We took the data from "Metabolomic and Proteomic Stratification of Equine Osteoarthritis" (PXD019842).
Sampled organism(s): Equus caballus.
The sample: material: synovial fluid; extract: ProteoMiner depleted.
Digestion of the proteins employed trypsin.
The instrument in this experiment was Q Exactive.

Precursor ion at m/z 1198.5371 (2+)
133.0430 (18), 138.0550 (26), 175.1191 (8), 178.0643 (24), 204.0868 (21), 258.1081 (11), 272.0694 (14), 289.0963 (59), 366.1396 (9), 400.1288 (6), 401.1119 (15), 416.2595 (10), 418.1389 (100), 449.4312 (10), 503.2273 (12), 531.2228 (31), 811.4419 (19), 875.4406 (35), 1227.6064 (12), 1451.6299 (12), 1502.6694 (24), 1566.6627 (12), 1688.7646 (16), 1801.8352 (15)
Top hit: C(cam)QEILSVDC(cam)STNNPSQM(ox)QLR (prob. 0.90)
Modifications: carbamidomethylation on C1, carbamidomethylation on C9 and oxidation on M17; Elemental formula: C94H158N30O37S3; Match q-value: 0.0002; Protein: Clusterin (CLU, Q29482); Location: 305-324; Organism: Equus caballus; Precursor neutral mass: 2395.060 Da
Peak annotations: 133.0430 -> a1, 175.1191 -> y1, 258.1081 -> internal QE, 272.0694 -> b2-17, 289.0963 -> b2, 400.1288 -> b3-18, 401.1119 -> b3-17, 416.2595 -> y3, 418.1389 -> b3, 503.2273 -> a4, 531.2228 -> b4, 811.4419 -> y7-64, 875.4406 -> y7, 1227.6064 -> y11-64, 1451.6299 -> y12, 1502.6694 -> y13-64, 1566.6627 -> y13, 1688.7646 -> y15-64